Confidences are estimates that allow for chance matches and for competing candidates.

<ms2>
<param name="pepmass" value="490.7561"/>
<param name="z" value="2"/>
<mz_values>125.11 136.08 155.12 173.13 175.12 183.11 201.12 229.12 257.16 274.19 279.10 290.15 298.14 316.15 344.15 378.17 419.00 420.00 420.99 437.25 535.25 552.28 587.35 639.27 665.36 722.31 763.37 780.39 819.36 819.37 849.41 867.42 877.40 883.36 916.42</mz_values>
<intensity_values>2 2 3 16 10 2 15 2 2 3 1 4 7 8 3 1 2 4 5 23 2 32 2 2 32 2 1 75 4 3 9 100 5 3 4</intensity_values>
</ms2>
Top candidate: LSDIDYVR
How sure: 99%
Modifications: none; Formula: C43H69N11O15; Error: +0.2 ppm; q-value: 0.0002; Residues the ladder does not order: none
Ion assignments:
175.12,y1
274.19,y2
437.25,y3
552.28,y4
665.36,y5
780.39,y6
867.42,y7
201.12,b2
316.15,b3
257.16,y2-NH3
535.25,y4-NH3
763.37,y6-NH3
849.41,y7-H2O
183.11,b2-H2O
298.14,b3-H2O
173.13,a2
229.12,internal DI
279.10,internal DY
344.15,internal DID
378.17,internal DYV
136.08,Imm-Y

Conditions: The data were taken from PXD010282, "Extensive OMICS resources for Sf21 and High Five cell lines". Species in the dataset: Spodoptera frugiperda and Trichoplusia ni. Experimental condition: strain: High Five; material: cells; extract: tryptic peptides, high pH reversed-phase prefractionated; method: MaxQuant Andromeda peak list, HCD FTMS. The peptides result from digestion with trypsin. Where isotope peaks gave a fragment's charge, it was converted to its singly charged m/z.